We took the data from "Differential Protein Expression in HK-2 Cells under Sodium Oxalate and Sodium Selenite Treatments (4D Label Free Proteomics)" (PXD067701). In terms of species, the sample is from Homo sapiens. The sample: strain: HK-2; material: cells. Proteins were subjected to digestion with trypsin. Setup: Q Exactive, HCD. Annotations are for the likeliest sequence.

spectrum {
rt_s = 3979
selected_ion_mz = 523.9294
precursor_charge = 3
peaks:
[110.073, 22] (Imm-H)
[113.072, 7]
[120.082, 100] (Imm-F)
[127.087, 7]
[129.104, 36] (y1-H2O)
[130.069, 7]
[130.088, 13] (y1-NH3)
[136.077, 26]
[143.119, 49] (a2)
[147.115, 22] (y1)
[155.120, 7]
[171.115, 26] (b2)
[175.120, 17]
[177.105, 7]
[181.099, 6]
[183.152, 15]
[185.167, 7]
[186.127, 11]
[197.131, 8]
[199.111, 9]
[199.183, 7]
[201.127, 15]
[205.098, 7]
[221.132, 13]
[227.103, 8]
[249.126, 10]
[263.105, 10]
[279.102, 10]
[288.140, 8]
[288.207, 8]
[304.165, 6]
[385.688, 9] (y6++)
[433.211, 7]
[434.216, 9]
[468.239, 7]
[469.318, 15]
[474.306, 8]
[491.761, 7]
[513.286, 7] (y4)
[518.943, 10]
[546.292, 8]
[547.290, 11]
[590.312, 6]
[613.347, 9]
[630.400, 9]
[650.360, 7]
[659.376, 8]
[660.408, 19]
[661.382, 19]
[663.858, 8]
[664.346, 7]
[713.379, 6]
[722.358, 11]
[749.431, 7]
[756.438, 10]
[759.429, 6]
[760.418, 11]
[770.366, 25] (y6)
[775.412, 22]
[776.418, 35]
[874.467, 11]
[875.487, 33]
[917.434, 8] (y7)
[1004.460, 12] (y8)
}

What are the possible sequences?
* LGFTFSFPC[+57.0215]HQTK | 99%

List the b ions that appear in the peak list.
b2.